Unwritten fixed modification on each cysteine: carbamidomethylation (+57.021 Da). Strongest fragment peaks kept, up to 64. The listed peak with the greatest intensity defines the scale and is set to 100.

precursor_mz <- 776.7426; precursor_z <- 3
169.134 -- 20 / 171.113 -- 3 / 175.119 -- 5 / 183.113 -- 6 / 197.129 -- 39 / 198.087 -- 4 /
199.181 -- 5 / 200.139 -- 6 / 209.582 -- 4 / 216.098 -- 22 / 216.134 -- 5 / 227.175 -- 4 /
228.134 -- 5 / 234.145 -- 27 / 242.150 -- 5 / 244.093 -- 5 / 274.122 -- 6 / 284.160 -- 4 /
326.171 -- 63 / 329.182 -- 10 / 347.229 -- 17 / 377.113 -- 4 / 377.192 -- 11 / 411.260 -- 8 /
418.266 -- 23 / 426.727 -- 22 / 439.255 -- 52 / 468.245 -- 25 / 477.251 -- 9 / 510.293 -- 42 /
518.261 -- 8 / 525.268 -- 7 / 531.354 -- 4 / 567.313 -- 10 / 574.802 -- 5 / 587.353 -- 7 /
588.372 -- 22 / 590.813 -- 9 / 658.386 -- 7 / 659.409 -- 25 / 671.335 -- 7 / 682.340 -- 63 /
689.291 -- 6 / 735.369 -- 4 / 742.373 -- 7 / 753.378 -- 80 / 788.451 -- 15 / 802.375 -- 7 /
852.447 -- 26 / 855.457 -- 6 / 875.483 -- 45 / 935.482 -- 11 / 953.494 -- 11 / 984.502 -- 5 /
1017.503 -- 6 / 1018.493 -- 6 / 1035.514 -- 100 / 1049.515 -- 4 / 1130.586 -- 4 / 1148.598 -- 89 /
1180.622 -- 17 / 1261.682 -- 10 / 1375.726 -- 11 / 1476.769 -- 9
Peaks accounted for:
m/z 234.145: y(2)
m/z 347.229: y(3)
m/z 418.266: y(4)
m/z 531.354: y(5)
m/z 588.372: y(6)
m/z 659.409: y(7)
m/z 788.451: y(8)
m/z 875.483: y(9)
m/z 1035.514: y(10)
m/z 518.261: y(10)^2+
m/z 1148.598: y(11)
m/z 574.802: y(11)^2+
m/z 1261.682: y(12)
m/z 1375.726: y(13)
m/z 1476.769: y(14)
m/z 197.129: b(2)
m/z 326.171: b(3)
m/z 439.255: b(4)
m/z 510.293: b(5)
m/z 567.313: b(6)
m/z 682.340: b(7)
m/z 753.378: b(8)
m/z 852.447: b(9)
m/z 953.494: b(10)
m/z 1180.622: b(12)
m/z 216.134: y(2)-H2O
m/z 1017.503: y(10)-H2O
m/z 1018.493: y(10)-NH3
m/z 1130.586: y(11)-H2O
m/z 735.369: b(8)-H2O
m/z 935.482: b(10)-H2O
m/z 169.134: a(2)
m/z 411.260: a(4)
m/z 171.113: int AV
m/z 198.087: int TN-H2O
m/z 199.181: int II-CO
m/z 200.139: int NI-CO
m/z 216.098: int TN
m/z 227.175: int II
m/z 228.134: int NI
m/z 242.150: int LAG
m/z 244.093: int AGD
m/z 274.122: int IC
m/z 329.182: int TNI
m/z 377.113: int CSE
Best match: [+26.0157]-VAELAGDAVTNIICSEAGLALSK
Confidence in the match: 0.90
Monoisotopic mass: 2327.2043 Da
Intensity explained: 86%
Backbone bonds with an ion: 20 of 22
Protein: ABC-type transporter, periplasmic component: HAAT family (livK2, Q0K7B6)
Residues: 283-305
Organism: Cupriavidus necator
Order not fixed by the main ion series: V1-A2, S22-K23

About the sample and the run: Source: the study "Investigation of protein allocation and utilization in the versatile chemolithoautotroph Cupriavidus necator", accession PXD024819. The biological material was derived from Cupriavidus necator H16. Bead-beating lysis in urea/TEAB, DTT reduction, chloroacetamide alkylation, Lys-C and trypsin digestion, SPE cleanup; nanoLC C18 (50 cm) 90 min gradient on Q Exactive HF, data-dependent top-8 acquisition, label-free. Digest: trypsin. Fragmentation by HCD; spectra measured on Q Exactive HF.